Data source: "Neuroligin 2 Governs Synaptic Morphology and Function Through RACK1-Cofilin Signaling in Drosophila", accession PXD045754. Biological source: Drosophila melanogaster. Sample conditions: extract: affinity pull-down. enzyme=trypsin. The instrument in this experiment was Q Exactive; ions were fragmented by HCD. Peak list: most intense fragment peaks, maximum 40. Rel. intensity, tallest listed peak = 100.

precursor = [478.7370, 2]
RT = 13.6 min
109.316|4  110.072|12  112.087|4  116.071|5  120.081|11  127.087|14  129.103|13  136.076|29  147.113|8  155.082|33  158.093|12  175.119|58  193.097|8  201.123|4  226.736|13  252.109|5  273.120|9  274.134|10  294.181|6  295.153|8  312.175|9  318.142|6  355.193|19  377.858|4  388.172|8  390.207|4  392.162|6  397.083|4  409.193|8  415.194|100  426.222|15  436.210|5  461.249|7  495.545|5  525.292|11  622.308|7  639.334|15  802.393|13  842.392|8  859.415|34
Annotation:
y1: 175.119
y7: 859.415
b2: 155.082
immonium Y: 136.076
y3: 426.222
y5: 639.334
a2: 127.087
y6: 802.393
immonium H: 110.072
y1-NH3: 158.093
y4: 525.292
y2: 312.175
y3-NH3: 409.193
y2-NH3: 295.153
y7-NH3: 842.392
y5-NH3: 622.308
b3: 318.142
internal-NH: 252.109
immonium R-NH3: 112.087
Candidate: PGYNVNHR
How sure: confident
Other possibilities: none
Modifications: none
Molecular formula: C41H61N15O12
Monoisotopic mass: 955.4624 Da
Intensity explained: 54%
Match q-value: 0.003
Protein match: Large ribosomal subunit protein uL5 (RpL11, P46222)
Location: 142-149
Species: Drosophila melanogaster
Measured neutral mass: 955.459 Da
Residues whose order the peaks leave open: none